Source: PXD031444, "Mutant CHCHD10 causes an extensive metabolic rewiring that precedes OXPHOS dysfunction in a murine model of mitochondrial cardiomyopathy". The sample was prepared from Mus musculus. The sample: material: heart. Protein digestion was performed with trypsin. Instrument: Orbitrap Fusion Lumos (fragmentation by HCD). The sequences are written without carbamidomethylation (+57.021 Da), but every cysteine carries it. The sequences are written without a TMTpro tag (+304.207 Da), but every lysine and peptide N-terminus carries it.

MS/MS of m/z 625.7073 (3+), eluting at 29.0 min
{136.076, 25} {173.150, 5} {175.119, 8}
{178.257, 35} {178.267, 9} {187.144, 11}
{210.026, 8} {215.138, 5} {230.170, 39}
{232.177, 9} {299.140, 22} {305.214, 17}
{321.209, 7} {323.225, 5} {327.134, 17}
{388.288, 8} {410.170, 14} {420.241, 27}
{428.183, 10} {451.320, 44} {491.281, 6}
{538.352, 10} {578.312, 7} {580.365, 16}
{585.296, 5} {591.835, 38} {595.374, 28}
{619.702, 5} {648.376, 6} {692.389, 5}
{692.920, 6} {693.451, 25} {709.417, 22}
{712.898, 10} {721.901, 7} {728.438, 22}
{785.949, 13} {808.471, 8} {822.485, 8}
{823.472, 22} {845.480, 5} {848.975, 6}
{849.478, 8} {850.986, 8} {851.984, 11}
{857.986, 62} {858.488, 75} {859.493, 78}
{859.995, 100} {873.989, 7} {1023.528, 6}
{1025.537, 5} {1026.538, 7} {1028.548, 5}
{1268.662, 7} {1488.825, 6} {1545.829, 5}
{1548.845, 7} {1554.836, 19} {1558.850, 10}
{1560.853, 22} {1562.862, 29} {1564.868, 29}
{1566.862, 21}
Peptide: DASGKDIEK (99%)
Mods: only the fixed ones; Molecular formula: C63[13C]21H142N14[15N]6O26; Calculated monoisotopic mass: 1874.0931 Da; Error: +3.7 ppm; Cleavages seen: 7 of 8; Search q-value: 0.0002; Source protein: Trafficking protein particle complex 8 (Trappc8, A0A286YCX6); Protein positions: 784-792; Order not shown by the fragments: G4-K5
Interpreted peaks: y1 at 451.32, y2 at 580.37, y3 at 693.45, y4 at 808.47, y7++ at 692.92, y8++ at 728.44, b1 at 420.24, b2 at 491.28, b3 at 578.31, b6++ at 591.84, b7++ at 648.38, b8++ at 712.90, p-H2O+++ at 619.70, cleaved tag at 305.21